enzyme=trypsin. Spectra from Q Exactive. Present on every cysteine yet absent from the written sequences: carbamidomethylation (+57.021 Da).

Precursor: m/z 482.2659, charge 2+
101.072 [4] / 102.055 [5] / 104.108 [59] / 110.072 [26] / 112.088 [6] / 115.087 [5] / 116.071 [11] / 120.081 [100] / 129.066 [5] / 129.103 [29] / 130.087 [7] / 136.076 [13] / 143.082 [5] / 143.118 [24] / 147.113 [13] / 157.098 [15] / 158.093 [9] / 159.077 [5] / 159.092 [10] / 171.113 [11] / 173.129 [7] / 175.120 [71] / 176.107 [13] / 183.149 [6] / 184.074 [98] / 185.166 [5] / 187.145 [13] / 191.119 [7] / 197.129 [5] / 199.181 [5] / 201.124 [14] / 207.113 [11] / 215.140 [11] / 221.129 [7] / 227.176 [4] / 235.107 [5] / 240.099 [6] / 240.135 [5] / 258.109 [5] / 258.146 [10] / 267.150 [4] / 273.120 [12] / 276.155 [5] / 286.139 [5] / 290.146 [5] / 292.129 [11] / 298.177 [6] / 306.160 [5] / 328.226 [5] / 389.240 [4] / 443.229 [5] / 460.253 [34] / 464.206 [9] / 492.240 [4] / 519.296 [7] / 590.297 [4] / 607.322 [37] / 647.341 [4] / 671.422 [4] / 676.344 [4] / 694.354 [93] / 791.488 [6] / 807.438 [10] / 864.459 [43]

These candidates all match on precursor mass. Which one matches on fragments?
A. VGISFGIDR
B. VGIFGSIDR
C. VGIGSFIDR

A
Matching b and y ions: 8 for A, 6 for B and 6 for C.

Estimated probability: 0.99
Peak assignments: {"Imm-F": 120.081, "y6": 694.354, "y1": 175.120, "y8": 864.459, "y5": 607.322, "y4": 460.253, "a2": 129.103, "internal-GI-28": 143.118, "b2": 157.098, "internal-IS": 201.124, "y2-17": 273.120, "internal-GI": 171.113, "internal-SF-28": 207.113, "internal-SFG": 292.129, "internal-GIS": 258.146, "y7": 807.438, "y1-17": 158.093, "internal-IS-28": 173.129, "Imm-R-17": 112.088, "y4-17": 443.229, "internal-SF": 235.107, "internal-GIS-18": 240.135, "y2": 290.146, "internal-GID": 286.139, "y5-17": 590.297, "y6-18": 676.344}